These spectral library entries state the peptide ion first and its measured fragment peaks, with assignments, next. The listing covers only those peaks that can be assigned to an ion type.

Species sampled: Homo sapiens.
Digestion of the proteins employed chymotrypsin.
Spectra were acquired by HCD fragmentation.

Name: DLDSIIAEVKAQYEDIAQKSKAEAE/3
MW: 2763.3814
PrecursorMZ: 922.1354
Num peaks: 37
201.124 40 a2
219.098 10 y2
229.119 28 b2
344.146 20 b3
413.168 44 b4-H2O
431.179 41 b4
516.268 13 a5
526.252 42 b5-H2O
537.795 9 y10 2+
544.263 25 b5
634.306 18 y6
657.347 13 b6
728.386 9 b7
762.401 16 y7
807.756 11 y22 3+
840.910 10 y15 2+
846.099 8 y23 3+
846.434 17 y23 3+ M+1
890.460 11 y8
904.957 18 y16 2+
916.134 10 p-H2O 3+
945.486 13 y17-H2O 2+
954.491 22 y17 2+
961.498 23 y9
1019.013 27 y18 2+
1046.026 10 y19-NH3 2+
1054.532 72 y19 2+
1074.581 9 y10
1102.071 8 y20-H2O 2+
1102.572 14 y20-H2O 2+ M+1
1111.074 100 y20 2+
1167.615 14 y21 2+
1189.607 10 y11
1211.131 14 y22 2+
1268.646 25 y23 2+
1481.716 7 y13
1680.811 8 y15
Confidence: firm, 99%